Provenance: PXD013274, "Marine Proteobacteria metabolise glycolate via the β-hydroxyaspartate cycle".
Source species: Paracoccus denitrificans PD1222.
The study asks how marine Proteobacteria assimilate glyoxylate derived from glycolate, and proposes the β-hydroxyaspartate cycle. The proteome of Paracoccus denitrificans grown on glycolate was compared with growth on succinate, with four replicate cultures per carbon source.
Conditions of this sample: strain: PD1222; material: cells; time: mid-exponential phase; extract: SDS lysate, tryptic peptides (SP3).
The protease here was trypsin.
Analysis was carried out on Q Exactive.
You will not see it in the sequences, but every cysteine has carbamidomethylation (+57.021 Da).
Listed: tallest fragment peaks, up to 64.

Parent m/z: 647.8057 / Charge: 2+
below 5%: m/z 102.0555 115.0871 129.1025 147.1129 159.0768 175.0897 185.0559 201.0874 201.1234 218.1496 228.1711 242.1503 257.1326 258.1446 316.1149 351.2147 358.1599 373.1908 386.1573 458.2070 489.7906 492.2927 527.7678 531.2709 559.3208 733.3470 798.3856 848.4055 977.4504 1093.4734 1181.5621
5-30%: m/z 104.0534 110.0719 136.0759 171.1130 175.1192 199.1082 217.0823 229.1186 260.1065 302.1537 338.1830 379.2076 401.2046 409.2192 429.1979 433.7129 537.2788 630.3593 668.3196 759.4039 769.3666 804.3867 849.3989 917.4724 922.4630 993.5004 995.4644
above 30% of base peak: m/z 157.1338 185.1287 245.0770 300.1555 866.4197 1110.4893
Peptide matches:
1. ALDEPTMQAYR: 99%
Mods: none; Theoretical neutral mass: 1293.6023 Da; Precursor error: -4.2 ppm; Cleavages seen: 9 of 10; Protein match: Periplasmic binding protein (Pden_2567, A1B560); Location: 73-83; Organism: Paracoccus denitrificans; Order taken from the database: A1-L2
Explained peaks: 866.42 is y7+, 157.13 is a2+, 185.13 is b2+, 300.16 is b3+, 1110.49 is y9+, 245.08 is internal DE, 104.05 is imm M, 433.71 is y7++, 995.46 is y8+, 175.12 is y1+, 769.37 is y6+, 537.28 is y4+, 229.12 is internal LD, 668.32 is y5+, 217.08 is internal DE-CO, 409.22 is y3+, 136.08 is imm Y, 338.18 is y2+, 401.20 is a4+, 199.11 is internal PT, 429.20 is b4+, 260.11 is internal MQ, 849.40 is y7-NH3+, 977.45 is y8-H2O+, 358.16 is internal LDE, 102.06 is imm E, 848.41 is y7-H2O+, 458.21 is internal PTMQ, 201.12 is internal LD-CO
Another precursor seems to contribute: LGMAYEAGNAVAK (2+), giving 147.11 is y1+, 171.11 is b2+, 218.15 is y2+, 302.15 is b3+, 373.19 is b4+, 559.32 is y6+, 630.36 is y7+, 759.40 is y8+, 922.46 is y9+, 993.50 is y10+, 1181.56 is y12+